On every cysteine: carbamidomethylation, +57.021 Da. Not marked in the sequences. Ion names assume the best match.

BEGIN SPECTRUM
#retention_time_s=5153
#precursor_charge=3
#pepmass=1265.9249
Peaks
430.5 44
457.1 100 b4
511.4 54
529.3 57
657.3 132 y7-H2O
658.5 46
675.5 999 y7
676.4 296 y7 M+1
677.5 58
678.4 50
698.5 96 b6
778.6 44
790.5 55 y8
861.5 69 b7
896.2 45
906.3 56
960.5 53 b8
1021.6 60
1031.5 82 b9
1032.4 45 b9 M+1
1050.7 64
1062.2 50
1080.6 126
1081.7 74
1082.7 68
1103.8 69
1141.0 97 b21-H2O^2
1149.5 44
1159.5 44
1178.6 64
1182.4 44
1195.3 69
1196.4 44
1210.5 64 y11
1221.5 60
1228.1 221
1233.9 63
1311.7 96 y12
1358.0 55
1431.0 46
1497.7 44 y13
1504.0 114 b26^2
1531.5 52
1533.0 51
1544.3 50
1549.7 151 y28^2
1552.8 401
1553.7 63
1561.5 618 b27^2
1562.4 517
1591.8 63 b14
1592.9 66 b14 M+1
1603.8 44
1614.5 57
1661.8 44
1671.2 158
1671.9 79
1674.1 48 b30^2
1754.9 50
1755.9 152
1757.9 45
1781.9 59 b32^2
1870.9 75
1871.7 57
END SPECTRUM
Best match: DFGHIQYVAAYRVAYGDDGVTWTEYKDPGASESK
Conf.: 99%
Modified residues: none | Molecular formula: C171H243N43O56 | Explained intensity: 48% | Bond coverage: 13 of 33 | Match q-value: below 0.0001 | Protein: Lactadherin (MFGE8, Q95114) | Residues: 349-382 | Residues whose order the peaks leave open: D1-H4, I5-Q6, A10-A14, Y15-T21, E24-K26, P28-A30, S31-E32, S33-K34

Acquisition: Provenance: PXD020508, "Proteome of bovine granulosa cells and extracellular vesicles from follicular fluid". The material is from Bos taurus. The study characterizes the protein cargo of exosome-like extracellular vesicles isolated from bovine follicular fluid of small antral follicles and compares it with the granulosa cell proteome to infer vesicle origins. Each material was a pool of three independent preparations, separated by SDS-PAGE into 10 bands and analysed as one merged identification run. Experimental condition: material: follicular fluid extracellular vesicles; setting: small antral follicles 3-6 mm; extract: SDS-PAGE 10 bands, in-gel trypsin digest. Protease used: trypsin. Instrument used: LTQ Orbitrap Velos. Expect fragment mass errors of up to 0.5 m/z.